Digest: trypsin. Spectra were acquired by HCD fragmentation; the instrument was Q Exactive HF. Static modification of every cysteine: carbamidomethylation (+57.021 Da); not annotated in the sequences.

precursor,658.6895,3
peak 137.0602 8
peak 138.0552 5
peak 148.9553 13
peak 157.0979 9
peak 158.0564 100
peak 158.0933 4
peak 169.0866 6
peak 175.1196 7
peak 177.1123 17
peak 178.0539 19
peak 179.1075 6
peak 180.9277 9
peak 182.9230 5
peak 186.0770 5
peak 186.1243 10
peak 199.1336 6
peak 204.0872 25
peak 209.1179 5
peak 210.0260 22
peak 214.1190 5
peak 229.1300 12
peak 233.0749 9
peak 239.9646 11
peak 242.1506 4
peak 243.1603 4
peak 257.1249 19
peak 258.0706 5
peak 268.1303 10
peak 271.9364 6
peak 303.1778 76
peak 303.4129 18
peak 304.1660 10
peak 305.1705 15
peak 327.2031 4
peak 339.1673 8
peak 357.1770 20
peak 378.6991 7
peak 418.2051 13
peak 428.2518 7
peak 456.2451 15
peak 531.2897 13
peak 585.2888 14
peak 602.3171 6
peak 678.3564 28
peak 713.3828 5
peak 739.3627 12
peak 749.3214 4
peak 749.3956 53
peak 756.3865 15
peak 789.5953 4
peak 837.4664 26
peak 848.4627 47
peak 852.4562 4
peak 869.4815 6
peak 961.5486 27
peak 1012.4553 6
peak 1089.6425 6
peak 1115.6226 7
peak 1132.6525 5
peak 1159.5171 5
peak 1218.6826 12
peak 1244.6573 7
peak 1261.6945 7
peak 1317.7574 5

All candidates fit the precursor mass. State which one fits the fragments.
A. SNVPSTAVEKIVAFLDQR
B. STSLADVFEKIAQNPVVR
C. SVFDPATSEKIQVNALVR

Candidate A: SNVPSTAVEKIVAFLDQR. Count of matched b and y ions: 13 for A, 1 for B and 1 for C.

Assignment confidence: good, 90%
Assignments: y1-NH3 at 158.0933, y1 at 175.1196, y2 at 303.1778, internal LDQ at 357.1770, y3 at 418.2051, internal AVEK at 428.2518, internal PSTAV at 456.2451, y4 at 531.2897, internal PSTAVE at 585.2888, y5 at 678.3564, b8-NH3 at 739.3627, y6 at 749.3956, b8 at 756.3865, y15²⁺ at 837.4664, y7 at 848.4627, y8 at 961.5486, y9 at 1089.6425, y10 at 1218.6826, y11 at 1317.7574